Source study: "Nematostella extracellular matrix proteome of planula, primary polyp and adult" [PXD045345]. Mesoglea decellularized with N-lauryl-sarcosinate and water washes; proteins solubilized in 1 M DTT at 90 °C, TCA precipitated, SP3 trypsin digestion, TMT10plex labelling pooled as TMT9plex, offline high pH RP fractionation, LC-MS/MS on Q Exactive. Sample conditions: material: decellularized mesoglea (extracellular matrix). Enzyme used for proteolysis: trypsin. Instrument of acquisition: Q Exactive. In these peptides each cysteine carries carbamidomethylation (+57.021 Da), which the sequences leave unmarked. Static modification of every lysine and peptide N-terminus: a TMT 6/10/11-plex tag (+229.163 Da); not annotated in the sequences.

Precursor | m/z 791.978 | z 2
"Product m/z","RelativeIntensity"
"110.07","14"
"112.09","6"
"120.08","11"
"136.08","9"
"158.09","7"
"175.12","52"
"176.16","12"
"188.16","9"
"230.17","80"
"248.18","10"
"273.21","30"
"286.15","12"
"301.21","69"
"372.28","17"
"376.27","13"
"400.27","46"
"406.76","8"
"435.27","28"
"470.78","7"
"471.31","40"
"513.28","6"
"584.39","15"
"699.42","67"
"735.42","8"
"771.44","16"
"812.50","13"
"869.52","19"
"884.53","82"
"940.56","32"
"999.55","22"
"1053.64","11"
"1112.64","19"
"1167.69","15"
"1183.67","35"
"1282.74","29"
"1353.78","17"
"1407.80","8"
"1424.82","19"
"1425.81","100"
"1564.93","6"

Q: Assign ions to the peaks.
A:
mz,ion
112.09,R-NH3 immonium
158.09,y1-NH3
175.12,y1
230.17,intact tag
273.21,a1
286.15,y2-NH3
301.21,b1
372.28,a2
400.27,b2
471.31,b3
513.28,y4-NH3
584.39,b4
699.42,b5
771.44,y7
812.50,b6
869.52,b7
884.53,y8
940.56,b8
999.55,y9
1053.64,b9
1112.64,y10
1167.69,b10
1183.67,y11
1282.74,y12

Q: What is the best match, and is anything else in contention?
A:
1) AVALDLGALNIQR, 99%

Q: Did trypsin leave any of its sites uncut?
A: None present.

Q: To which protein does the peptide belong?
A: Cell adhesion molecule-related/down-regulated by oncogenes (V9GVF2), residues 1163 to 1175 (shared; other genes: 1).

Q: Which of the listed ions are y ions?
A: y1, y7, y8, y9, y10, y11 and y12.